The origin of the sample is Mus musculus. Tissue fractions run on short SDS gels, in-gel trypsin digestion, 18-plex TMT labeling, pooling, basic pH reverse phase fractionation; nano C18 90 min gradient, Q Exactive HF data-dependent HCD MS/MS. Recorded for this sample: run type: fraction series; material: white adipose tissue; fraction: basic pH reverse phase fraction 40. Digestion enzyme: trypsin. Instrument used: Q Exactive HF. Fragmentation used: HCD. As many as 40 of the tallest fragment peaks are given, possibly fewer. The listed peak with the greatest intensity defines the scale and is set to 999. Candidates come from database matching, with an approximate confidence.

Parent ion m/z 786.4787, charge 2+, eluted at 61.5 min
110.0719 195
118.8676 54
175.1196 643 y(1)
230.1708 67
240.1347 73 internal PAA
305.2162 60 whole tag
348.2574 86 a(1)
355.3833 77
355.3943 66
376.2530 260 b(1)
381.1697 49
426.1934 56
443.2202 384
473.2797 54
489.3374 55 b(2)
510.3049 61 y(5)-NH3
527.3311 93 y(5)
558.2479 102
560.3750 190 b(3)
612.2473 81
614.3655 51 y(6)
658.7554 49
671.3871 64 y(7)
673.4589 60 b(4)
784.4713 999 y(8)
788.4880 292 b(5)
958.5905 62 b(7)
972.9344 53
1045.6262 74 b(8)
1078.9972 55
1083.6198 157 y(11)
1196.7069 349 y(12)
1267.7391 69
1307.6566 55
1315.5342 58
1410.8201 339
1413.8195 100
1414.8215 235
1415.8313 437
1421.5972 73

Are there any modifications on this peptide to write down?
Yes, the peptide is modified: a TMTpro tag on the N-terminus.

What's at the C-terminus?
Arginine (R)

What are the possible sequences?
[TMTpro]-ALALDLGSPAALR
P(correct): 0.99

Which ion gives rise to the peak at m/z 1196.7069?
That's y(12) at m/z 1196.7069, in other words the last 12 residues (LALDLGSPAALR), charge 1+.

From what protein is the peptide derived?
Rho guanine nucleotide exchange factor 40 (Arhgef40, Q3UPH7), residues 922 to 934.

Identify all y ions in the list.
y1, y5, y6, y7, y8, y11 and y12.

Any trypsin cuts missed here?
None were missed.